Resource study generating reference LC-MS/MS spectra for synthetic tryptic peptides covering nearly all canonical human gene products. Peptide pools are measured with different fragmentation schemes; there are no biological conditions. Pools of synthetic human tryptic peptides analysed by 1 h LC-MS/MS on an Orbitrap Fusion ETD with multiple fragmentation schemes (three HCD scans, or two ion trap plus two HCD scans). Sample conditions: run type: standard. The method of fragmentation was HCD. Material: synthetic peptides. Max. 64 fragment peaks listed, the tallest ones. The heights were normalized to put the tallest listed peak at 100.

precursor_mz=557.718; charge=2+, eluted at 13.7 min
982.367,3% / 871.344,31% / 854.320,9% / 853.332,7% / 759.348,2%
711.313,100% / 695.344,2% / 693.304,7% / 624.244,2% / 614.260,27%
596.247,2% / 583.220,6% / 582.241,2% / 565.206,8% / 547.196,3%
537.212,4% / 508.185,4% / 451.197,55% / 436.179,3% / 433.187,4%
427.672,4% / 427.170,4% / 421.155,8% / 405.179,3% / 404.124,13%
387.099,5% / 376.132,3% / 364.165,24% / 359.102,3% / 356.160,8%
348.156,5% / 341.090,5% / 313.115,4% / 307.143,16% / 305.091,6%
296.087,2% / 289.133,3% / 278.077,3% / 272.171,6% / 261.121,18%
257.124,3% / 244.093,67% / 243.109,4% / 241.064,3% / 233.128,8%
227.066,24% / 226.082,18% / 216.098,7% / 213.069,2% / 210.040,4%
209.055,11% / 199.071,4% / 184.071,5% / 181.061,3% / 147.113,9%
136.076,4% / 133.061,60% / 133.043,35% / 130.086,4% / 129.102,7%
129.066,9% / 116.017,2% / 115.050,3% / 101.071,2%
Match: DQC[Carbamidomethyl]PYSGC[Carbamidomethyl]K
Estimated confidence: 99%
Explained intensity: 74%
Observed mass: 1113.421 Da
Order taken from the database: D1-Q2
Fragment ions:
- 101.071: imm(Q)
- 129.102: y(1)-H2O+
- 130.086: y(1)-NH3+
- 133.043: imm(C(cam))
- 136.076: imm(Y)
- 147.113: y(1)+
- 216.098: a(2)+
- 226.082: b(2)-H2O+
- 227.066: b(2)-NH3+
- 244.093: b(2)+
- 289.133: y(2)-H2O+
- 305.091: internal SGC[Carbamidomethyl]
- 307.143: y(2)+
- 348.156: internal PYS
- 356.160: y(6)++
- 364.165: y(3)+
- 376.132: a(3)+
- 387.099: b(3)-NH3+
- 404.124: b(3)+
- 405.179: internal PYSG
- 421.155: internal C[Carbamidomethyl]PY
- 427.170: y(7)-H2O++
- 427.672: y(7)-H2O++ isotope
- 433.187: y(4)-H2O+
- 436.179: y(7)++
- 451.197: y(4)+
- 508.185: internal C[Carbamidomethyl]PYS
- 565.206: internal PYSGC[Carbamidomethyl]
- 596.247: y(5)-H2O+
- 614.260: y(5)+
- 693.304: y(6)-H2O+
- 711.313: y(6)+
- 853.332: y(7)-H2O+
- 854.320: y(7)-NH3+
- 871.344: y(7)+
- 982.367: y(8)-NH3+